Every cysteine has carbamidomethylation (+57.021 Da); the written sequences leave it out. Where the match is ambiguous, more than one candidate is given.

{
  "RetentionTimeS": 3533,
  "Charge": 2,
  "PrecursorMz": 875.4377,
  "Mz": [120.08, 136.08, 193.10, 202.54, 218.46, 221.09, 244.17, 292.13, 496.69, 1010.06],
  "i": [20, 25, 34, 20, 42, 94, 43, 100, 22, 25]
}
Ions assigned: 244.17 y2; 221.09 b2; 292.13 b3; 193.10 a2; 136.08 immonium Y
Candidate sequences:
* GYAVPPGETYSAIEAPK, tentative, 60%
Neutral mass: 1748.861 Da

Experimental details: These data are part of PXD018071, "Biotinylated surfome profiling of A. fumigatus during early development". Organism(s): Aspergillus fumigatus CEA10. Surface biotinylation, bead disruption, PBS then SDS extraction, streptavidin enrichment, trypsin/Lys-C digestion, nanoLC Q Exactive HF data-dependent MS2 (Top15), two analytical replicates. Sample details: strain: CEA10; extract: SDS buffer extract. The peptides result from digestion with trypsin. The peptides were measured on Q Exactive HF.